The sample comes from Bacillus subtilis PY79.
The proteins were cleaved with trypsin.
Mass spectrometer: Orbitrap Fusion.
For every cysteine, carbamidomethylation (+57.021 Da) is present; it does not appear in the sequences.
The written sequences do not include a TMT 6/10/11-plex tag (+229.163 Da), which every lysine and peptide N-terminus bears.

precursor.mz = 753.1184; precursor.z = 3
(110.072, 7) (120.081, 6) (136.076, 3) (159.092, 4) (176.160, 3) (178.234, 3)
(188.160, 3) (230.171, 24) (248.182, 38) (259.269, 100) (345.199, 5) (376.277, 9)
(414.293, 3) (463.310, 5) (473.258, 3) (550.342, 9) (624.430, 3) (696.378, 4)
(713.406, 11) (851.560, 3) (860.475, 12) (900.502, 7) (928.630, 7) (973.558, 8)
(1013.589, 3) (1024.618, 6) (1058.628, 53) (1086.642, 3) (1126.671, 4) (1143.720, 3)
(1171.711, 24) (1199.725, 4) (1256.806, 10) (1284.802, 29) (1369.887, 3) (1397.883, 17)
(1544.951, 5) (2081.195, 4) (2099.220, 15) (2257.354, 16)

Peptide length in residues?
It contains 13 residues.

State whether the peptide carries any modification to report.
No.

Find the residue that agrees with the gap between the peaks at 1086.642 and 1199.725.
The two peaks differ by 113.083; this matches leucine or isoleucine (L/I), residue mass 113.084.

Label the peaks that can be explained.
120.081: F immonium | 136.076: Y immonium | 230.171: whole tag | 345.199: b1 | 376.277: y1 | 463.310: y2 | 473.258: b2 | 550.342: y3 | 696.378: y4-NH3 | 713.406: y4 | 860.475: y5 | 973.558: y6 | 1058.628: b5 | 1086.642: y7 | 1143.720: a6 | 1171.711: b6 | 1199.725: y8 | 1256.806: a7 | 1284.802: b7 | 1369.887: a8 | 1397.883: b8 | 1544.951: b9 | 2257.354: p

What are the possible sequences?
DQLKDLLLFYSSK
Conf.: 99%

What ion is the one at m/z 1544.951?
The ion at m/z 1544.951 is b9, corresponding to the first 9 residues (DQLKDLLLF), charge 1+.